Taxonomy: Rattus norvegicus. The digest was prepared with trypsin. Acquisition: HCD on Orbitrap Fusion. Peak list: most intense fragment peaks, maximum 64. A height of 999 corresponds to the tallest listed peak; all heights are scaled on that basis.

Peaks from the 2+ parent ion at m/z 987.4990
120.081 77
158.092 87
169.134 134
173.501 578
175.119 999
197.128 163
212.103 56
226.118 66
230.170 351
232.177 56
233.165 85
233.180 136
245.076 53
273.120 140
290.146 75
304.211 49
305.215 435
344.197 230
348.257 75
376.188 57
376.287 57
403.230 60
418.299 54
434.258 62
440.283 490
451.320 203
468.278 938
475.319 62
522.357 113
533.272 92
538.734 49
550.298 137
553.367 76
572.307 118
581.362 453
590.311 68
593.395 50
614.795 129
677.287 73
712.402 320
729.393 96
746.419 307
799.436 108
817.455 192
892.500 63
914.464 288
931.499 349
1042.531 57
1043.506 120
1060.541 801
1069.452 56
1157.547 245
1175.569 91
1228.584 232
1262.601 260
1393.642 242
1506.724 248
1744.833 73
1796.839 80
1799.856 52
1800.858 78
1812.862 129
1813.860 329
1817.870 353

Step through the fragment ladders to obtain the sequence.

The neutral mass calculated from the precursor m/z 987.4990 and charge 2+ is 1972.983 Da.

y ladder from the C-terminus, baseline water + proton = 19.018:
y1 175.119: +156.101 = R
y2 290.146: +115.027 = D
y3 403.230: +113.084 = L/I
y4 550.298: +147.068 = F
y6 746.419: +196.121 = possibly P + V
y7 817.455: +71.036 = A
y8 931.499: +114.044 = N
y9 1060.541: +129.042 = E
y10 1175.569: +115.028 = D
y11 1262.601: +87.032 = S
y12 1393.642: +131.041 = M
y13 1506.724: +113.082 = L/I
Last y -> MH+ (whole peptide): 467.27 = Y with the terminal +304.21

Beginning at a proton (1.007), read the b ions from the N-terminus:
b1 468.278: +467.271 = Y with the terminal +304.21
b2 581.362: +113.084 = L/I
b3 712.402: +131.040 = M
b4 799.436: +87.034 = S
b5 914.464: +115.028 = D
b6 1043.506: +129.042 = E
b7 1157.547: +114.041 = N
b8 1228.584: +71.037 = A

These steps get as far as [+304.2071]-YLMSDENA<196.121>FLDR, leaving the gaps open. Each L may be isoleucine.

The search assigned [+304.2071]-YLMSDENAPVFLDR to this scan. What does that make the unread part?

PV weighs 196.121, for the gap of 196.121.
Peptide mass: 1972.989 Da (calculated).

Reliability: 0.99
Identified fragments: y_1+ 175.119 | b_1+ 468.278 | y_9+ 1060.541 | a_1+ 440.283 | b_2+ 581.362 | intact tag 305.215 | y_8+ 931.499 | b_3+ 712.402 | y_6+ 746.419 | b_5+ 914.464 | y_11+ 1262.601 | y_13+ 1506.724 | b_7+ 1157.547 | y_12+ 1393.642 | b_8+ 1228.584 | internal-PVF 344.197 | y_7+ 817.455 | internal-PV 197.128 | y_2-NH3+ 273.120 | y_4+ 550.298 | internal-PV-CO 169.134 | b_6+ 1043.506 | internal-PVFLD 572.307 | b_4+ 799.436 | y_6-NH3+ 729.393 | y_4-NH3+ 533.272 | y_10+ 1175.569 | y_1-NH3+ 158.092 | imm. F 120.081 | a_2+ 553.367 | y_2+ 290.146 | y_3+ 403.230 | internal-FLD 376.188 | y_9-H2O+ 1042.531 | internal-DE 245.076